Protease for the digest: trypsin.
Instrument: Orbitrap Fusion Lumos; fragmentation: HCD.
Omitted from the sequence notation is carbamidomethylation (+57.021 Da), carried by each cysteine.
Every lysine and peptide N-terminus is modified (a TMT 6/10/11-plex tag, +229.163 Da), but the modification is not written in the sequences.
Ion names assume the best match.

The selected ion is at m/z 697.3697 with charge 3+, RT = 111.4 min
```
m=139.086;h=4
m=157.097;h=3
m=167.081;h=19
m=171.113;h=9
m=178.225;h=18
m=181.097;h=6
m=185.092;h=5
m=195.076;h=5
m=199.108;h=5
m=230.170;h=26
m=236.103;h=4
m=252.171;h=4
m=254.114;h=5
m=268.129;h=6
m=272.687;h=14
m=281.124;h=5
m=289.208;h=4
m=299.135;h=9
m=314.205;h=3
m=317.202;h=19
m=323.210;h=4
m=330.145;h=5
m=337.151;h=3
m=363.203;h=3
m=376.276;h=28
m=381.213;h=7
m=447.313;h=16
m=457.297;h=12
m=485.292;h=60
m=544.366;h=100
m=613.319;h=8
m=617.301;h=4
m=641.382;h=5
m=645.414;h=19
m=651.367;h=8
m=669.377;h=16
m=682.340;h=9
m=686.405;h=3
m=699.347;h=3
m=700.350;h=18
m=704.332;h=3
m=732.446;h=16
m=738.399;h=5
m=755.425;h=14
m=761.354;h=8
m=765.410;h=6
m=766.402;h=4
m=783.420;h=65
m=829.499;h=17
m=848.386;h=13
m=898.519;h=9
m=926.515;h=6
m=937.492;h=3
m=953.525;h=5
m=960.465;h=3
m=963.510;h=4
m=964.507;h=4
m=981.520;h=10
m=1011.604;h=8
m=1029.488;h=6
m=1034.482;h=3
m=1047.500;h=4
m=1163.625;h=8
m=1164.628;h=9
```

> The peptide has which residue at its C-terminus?
The residue is lysine (K).

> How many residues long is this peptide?
It contains 16 residues.

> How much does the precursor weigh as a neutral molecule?
2089.087 Da = 3 × (m/z − 1.00728).

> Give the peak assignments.
376.28 y(1) +K; 447.31 y(2) +A; 544.37 y(3) +P; 272.69 y(3)++; 645.41 y(4) +T; 323.21 y(4)++; 732.45 y(5) +S; 829.50 y(6) +P; 317.20 b(1) +S; 485.29 b(3) +PA; 669.38 b(5) +PS; 783.42 b(6) +N; 981.52 b(8) +PT; 314.21 y(4)-H2O++; 898.52 y(7)-H3PO4; 1011.60 y(8)-H3PO4; 651.37 b(5)-H2O; 765.41 b(6)-H2O; 963.51 b(8)-H2O; 1163.63 b(10)-H3PO4; 289.21 a(1); 457.30 a(3); 641.38 a(5); 755.43 a(6); 953.53 a(8); 157.10 internal PS-CO; 167.08 internal PS-H2O; 171.11 internal PT-CO; 181.10 internal PT-H2O; 185.09 internal PS; 199.11 internal PT; 281.12 internal PSN-H2O; 299.14 internal PSN; 230.17 intact tag; 964.51 b(8)-H2O isotope; 1164.63 b(10)-H3PO4 isotope

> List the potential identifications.
SPAPSNPTLS[+79.9663]PSTPAK
Reliability: 99%
Lower-ranked matches: none

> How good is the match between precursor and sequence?
With a calculated m/z of 697.3694, the error comes to +0.5 ppm.

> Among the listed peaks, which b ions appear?
b1, b3, b5, b6 and b8.

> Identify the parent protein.
Myb-binding protein 1A (Mybbp1a, Q7TPV4), residues 1244 to 1259.

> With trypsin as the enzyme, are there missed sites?
It has none.